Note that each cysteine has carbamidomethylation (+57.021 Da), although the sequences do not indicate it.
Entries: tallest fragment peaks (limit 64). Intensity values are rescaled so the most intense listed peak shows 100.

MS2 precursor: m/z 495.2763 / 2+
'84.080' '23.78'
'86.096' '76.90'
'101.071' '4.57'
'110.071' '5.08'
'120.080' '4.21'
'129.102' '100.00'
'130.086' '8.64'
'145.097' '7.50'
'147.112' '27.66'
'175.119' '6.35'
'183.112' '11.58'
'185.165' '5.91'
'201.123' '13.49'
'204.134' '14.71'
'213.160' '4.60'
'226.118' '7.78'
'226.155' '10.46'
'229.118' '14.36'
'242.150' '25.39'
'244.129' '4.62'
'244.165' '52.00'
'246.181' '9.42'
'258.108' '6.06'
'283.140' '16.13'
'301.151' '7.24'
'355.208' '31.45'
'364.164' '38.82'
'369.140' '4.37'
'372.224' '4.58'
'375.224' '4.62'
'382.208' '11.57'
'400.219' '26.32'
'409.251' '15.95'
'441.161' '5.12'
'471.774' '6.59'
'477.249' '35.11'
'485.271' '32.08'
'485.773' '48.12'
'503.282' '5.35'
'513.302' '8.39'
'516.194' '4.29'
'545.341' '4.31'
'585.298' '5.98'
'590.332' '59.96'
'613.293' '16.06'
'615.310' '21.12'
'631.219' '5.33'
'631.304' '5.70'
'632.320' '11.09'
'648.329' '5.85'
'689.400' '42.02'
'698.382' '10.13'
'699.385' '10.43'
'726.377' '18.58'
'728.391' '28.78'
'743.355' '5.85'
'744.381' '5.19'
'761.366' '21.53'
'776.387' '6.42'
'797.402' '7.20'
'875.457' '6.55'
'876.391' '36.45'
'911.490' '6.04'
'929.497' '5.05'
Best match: GDKVIICGK
Certainty: 99%
Also possible: none
Molecular formula: C42H76N12O13S; Mass error: +0.5 ppm; Precursor neutral mass: 988.538 Da; Order not shown by the fragments: G1-D2
Fragment ions: 129.102 = y1-H2O, 86.096 = immonium L/I, 590.332 = y5, 689.400 = y6, 364.164 = y3, 477.249 = y4, 147.112 = y1, 400.219 = b4, 84.080 = immonium K-NH3, 283.140 = b3-H2O, 409.251 = y7^2, 204.134 = y2, 382.208 = b4-H2O, 130.086 = y1-NH3, 513.302 = b5, 301.151 = b3, 372.224 = a4
Likely co-fragmented peptide: LDEEQEVK (2+), giving 229.118 = b2, 246.181 = y2, 375.224 = y3, 503.282 = y4, 632.320 = y5, 761.366 = y6, 876.391 = y7

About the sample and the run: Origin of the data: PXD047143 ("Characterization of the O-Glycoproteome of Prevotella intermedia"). Sample organism: Prevotella intermedia ATCC 25611 = DSM 20706. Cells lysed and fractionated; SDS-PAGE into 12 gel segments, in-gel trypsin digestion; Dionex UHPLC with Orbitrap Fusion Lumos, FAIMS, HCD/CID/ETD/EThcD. Sample conditions: strain: ATCC 25611. For digestion, trypsin was used. The experiment used Orbitrap Fusion Lumos as its mass spectrometer.